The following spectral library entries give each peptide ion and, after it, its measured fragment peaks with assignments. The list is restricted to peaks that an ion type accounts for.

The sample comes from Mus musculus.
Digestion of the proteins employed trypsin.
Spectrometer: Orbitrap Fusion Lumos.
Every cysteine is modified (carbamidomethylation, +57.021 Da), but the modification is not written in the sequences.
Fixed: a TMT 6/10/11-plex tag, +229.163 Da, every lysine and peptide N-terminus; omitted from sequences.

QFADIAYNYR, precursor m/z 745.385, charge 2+
112.087 39 imm. R-NH3
136.075 376 imm. Y
158.092 104 y1-NH3
175.118 358 y1
230.170 622 tag ion
250.118 77 int(YN-CO)
278.113 110 int(YN)
300.155 63 int(ADI)
321.155 173 y2-NH3
330.233 269 a1
334.139 103 int(FAD)
338.182 67 y2
349.149 30 int(AYN)
358.228 432 b1
371.192 33 int(ADIA)
435.198 133 y3-NH3
452.225 58 y3
477.302 86 a2
505.296 160 b2
576.333 103 b3
598.263 51 y4-NH3
615.288 65 y4
669.300 28 y5-NH3
674.334 42 b4-NH3
686.325 116 y5
691.361 999 b4
736.871 106 prec-NH3 2+
776.450 57 a5
782.385 33 y6-NH3
799.409 761 y6
804.445 352 b5
847.488 47 a6
875.482 470 b6
897.411 31 y7-NH3
914.437 111 y7
985.474 150 y8
1010.555 34 a7
1038.545 94 b7
1132.542 323 y9
1152.584 86 b8
Probability: 99%

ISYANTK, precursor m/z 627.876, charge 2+
136.075 30 imm. Y
230.170 999 tag ion
315.259 201 a1
343.254 240 b1
376.275 199 y1
430.286 126 b2
477.323 115 y2
565.354 63 a3
591.366 113 y3
593.350 65 b3
618.870 50 prec-H2O 2+
662.404 101 y4
664.386 65 b4
778.430 88 b5
825.465 50 y5
912.499 354 y6
Probability: 99%

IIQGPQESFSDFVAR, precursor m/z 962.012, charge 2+
120.081 86 imm. F
175.118 274 y1
226.118 98 int(PQ)
230.170 999 tag ion
235.108 72 int(SF)
246.155 62 y2
283.141 75 int(QGP)
315.259 386 a1
343.254 533 b1
428.343 60 a2
456.338 456 b2
492.293 661 y4
556.403 115 a3
584.397 360 b3
641.418 109 b4
694.353 75 y6
841.421 97 y7
866.530 74 b6
928.451 217 y8
953.497 102 prec-NH3 2+
995.573 78 b7
1057.491 70 y9
1282.607 184 y11
1339.624 379 y12
1431.727 130 b11
1450.646 149 y13-NH3
1467.686 170 y13
1580.769 305 y14
Probability: 99%